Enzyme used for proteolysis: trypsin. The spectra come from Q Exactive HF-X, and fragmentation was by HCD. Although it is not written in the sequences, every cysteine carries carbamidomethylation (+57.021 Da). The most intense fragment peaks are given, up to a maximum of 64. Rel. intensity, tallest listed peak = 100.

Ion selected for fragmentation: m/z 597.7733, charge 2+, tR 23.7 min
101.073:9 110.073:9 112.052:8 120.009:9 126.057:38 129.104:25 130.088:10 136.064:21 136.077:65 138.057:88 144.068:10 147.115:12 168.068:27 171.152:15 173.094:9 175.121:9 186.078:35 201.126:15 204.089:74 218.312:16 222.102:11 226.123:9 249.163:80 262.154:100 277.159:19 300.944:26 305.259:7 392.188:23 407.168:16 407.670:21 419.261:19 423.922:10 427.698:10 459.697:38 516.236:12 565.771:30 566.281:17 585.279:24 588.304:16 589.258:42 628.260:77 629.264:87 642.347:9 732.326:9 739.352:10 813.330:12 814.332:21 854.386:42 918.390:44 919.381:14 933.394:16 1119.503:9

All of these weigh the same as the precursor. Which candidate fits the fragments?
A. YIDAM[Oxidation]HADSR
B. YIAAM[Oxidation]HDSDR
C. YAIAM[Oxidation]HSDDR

Answer: A

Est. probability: 99%
Peak labels: 110.073 -> immonium H | 136.077 -> immonium Y | 175.121 -> y(1) | 249.163 -> a(2) | 262.154 -> y(2) | 277.159 -> b(2) | 392.188 -> b(3) | 427.698 -> y(8)-CH4SO(2+) | 459.697 -> y(8)(2+) | 516.236 -> y(9)(2+) | 565.771 -> prec-CH4SO(2+) | 585.279 -> y(5) | 589.258 -> prec-NH3(2+) | 732.326 -> y(6) | 854.386 -> y(8)-CH4SO | 918.390 -> y(8) | 933.394 -> b(8)